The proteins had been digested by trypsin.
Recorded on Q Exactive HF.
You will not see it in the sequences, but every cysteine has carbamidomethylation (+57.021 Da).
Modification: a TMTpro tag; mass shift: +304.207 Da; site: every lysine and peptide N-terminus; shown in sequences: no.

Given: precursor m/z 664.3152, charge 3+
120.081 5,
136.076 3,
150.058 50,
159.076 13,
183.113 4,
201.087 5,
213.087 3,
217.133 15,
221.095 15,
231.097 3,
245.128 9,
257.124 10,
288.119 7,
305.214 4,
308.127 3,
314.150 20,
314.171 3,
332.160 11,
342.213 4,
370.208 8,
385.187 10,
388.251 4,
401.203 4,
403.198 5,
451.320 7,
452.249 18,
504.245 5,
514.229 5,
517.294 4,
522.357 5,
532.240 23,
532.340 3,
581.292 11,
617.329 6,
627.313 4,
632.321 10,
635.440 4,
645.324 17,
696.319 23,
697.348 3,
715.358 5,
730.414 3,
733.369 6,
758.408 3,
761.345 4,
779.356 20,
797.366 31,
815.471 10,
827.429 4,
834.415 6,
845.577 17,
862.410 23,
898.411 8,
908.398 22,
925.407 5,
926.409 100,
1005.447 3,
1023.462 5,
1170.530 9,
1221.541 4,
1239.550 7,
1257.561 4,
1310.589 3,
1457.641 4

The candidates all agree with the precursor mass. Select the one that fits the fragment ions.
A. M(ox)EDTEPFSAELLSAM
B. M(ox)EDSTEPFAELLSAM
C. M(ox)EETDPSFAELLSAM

Answer A: M(ox)EDTEPFSAELLSAM. In terms of matched b and y ions, the counts are 12 for A, 8 for B and 9 for C.

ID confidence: 0.99
Peak assignments: 150.058 y1; 221.095 y2; 308.127 y3; 452.249 b1; 581.292 b2; 696.319 b3; 797.366 b4; 926.409 b5; 1023.462 b6; 1170.530 b7; 1257.561 b8; 1457.641 b10; 403.198 y4-H2O; 645.324 y6-H2O; 517.294 b2-CH4SO; 632.321 b3-CH4SO; 733.369 b4-CH4SO; 779.356 b4-H2O; 862.410 b5-CH4SO; 908.398 b5-H2O; 1005.447 b6-H2O; 1239.550 b8-H2O; 1310.589 b9-H2O; 898.411 a5; 159.076 int. SA; 201.087 int. AE; 213.087 int. TE-H2O; 217.133 int. PF-CO; 231.097 int. TE; 245.128 int. PF; 288.119 int. SAE; 314.150 int. PFS-H2O; 314.171 int. AEL; 332.160 int. PFS; 401.203 int. SAEL; 532.240 int. PFSAE; 120.081 immonium F; 305.214 cleaved tag